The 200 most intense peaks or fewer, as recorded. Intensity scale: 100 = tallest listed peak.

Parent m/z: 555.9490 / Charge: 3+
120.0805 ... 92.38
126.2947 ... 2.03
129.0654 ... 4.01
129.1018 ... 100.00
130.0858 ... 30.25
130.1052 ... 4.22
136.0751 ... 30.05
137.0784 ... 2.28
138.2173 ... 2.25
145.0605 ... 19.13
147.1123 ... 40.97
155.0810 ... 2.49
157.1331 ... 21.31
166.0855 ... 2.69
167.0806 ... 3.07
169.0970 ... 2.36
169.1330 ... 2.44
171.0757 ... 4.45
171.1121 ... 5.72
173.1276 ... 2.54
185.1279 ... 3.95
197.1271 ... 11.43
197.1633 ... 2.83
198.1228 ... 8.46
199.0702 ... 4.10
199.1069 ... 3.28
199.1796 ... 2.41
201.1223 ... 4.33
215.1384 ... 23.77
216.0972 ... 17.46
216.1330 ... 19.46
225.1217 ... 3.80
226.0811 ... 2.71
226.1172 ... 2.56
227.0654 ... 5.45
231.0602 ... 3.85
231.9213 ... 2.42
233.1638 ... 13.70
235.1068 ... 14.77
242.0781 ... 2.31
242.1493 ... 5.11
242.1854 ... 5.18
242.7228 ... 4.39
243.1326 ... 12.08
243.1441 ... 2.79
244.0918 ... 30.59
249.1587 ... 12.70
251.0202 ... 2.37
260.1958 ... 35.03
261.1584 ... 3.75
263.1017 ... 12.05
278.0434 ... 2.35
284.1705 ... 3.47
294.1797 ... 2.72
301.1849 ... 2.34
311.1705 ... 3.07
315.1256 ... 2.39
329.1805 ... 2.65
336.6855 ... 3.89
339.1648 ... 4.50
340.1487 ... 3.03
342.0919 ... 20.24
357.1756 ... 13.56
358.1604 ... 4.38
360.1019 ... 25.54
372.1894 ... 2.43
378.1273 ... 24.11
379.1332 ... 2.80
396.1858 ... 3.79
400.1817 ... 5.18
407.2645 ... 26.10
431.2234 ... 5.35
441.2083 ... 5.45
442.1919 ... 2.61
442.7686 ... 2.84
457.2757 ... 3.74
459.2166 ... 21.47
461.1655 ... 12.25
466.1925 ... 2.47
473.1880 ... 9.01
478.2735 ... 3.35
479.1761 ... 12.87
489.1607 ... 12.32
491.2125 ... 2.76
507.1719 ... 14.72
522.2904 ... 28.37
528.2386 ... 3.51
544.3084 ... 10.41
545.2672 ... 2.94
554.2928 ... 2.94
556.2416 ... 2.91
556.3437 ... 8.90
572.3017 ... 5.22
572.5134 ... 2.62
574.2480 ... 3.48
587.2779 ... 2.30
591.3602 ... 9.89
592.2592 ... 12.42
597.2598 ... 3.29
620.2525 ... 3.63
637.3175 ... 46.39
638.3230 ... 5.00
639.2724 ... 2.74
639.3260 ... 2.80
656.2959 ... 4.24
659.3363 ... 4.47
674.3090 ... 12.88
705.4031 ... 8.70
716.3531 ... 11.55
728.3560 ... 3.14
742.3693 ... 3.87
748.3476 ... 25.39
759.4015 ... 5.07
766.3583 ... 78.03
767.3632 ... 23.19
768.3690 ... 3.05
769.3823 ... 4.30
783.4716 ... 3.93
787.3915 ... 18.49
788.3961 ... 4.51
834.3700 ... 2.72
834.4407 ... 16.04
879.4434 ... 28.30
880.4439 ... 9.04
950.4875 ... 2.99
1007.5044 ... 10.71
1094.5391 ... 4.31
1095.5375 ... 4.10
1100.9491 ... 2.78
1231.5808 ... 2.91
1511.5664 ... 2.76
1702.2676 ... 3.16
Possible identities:
* SKNEISGALEDDFLK	0.99
Chemical formula: C72H116N18O27
Intensity explained: 77%
Protein: NKAP domain containing 1 (Nkapd1, E9PUQ3)
Residues: 75-89
Order taken from the database: S1-K2, N3-E4
Peaks accounted for: 120.08 is immonium F, 129.07 is int(GA), 129.10 is y1-H2O, 130.09 is y1-NH3, 130.11 is y1-H2O isotope, 145.06 is int(SG), 147.11 is y1, 157.13 is int(AL-CO), 173.13 is int(IS-CO), 185.13 is int(AL), 198.12 is b2-H2O, 199.11 is b2-NH3, 201.12 is int(IS), 215.14 is int(EI-CO), 216.10 is int(SGA), 216.13 is b2, 225.12 is int(EI-H2O), 226.08 is int(NE-H2O), 231.06 is int(DD), 233.16 is int(FL-CO), 235.11 is int(DF-CO), 242.15 is int(GAL), 242.19 is y2-H2O, 243.13 is int(EI), 243.14 is int(KN), 244.09 is int(NE), 260.20 is y2, 261.16 is int(FL), 263.10 is int(DF), 329.18 is int(ISGA), 339.16 is int(NEI-H2O), 340.15 is int(LED-H2O), 342.09 is int(EDD-H2O), 357.18 is int(NEI), 358.16 is int(LED), 360.10 is int(EDD), 372.19 is int(KNE), 378.13 is int(DDF), 379.13 is int(DDF) isotope, 407.26 is y3, 431.22 is y7-H2O(2+), 441.21 is b4-H2O, 442.19 is b4-NH3, 459.22 is b4, 473.19 is int(LEDD), 491.21 is int(DDFL), 507.17 is int(EDDF), 522.29 is y4, 544.31 is a5, 554.29 is b5-H2O, 572.30 is b5, 637.32 is y5, 638.32 is y5 isotope, 639.33 is y5 2nd isotope, 659.34 is b6, 716.35 is b7, 748.35 is y6-H2O, 759.40 is a8, 766.36 is y6, 767.36 is y6 isotope, 768.37 is y6 2nd isotope, 769.38 is b8-H2O, 787.39 is b8, 788.40 is b8 isotope, 879.44 is y7, 880.44 is y7 isotope, 950.49 is y8, 1007.50 is y9, 1094.54 is y10, 1095.54 is y10 isotope

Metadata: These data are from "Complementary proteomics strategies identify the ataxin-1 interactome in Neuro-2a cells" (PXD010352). Sample origin: Mus musculus. Protease: trypsin. Acquisition was done on Q Exactive.